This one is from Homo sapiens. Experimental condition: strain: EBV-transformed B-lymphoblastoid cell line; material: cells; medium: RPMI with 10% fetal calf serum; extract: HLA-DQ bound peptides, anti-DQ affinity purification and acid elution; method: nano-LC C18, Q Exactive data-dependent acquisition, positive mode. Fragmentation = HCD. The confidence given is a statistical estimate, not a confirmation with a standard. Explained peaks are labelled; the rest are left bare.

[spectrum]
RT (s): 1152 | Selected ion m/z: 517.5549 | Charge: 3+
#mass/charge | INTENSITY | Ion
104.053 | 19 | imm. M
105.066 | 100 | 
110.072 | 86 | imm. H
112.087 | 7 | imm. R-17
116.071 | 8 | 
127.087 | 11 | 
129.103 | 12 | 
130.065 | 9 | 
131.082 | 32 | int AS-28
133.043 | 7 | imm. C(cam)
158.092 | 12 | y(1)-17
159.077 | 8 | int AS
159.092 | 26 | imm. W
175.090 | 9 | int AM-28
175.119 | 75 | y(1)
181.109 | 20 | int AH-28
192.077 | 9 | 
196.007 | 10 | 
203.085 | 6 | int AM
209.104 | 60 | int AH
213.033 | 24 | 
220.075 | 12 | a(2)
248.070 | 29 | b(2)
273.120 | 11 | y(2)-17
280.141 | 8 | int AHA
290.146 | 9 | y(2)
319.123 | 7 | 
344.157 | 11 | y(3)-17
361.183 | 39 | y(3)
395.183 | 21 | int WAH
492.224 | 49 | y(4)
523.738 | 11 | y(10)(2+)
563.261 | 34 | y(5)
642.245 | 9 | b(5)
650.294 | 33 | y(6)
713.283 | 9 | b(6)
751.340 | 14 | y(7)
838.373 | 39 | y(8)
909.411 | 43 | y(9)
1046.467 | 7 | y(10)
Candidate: SC[+57.0215]WAHASTSAMADR
Probability: 0.99
Alternatives: none found
Modifications: carbamidomethylation on C2 | Calculated mass: 1549.6402 Da | Precursor mass error: +1.7 ppm | Protein: Cathepsin Z (CTSZ, Q9UBR2) | Position in protein: 91-104 | Species: Homo sapiens | Neutral mass: 1549.643 Da | Order taken from the database: S1-C2, W3-A4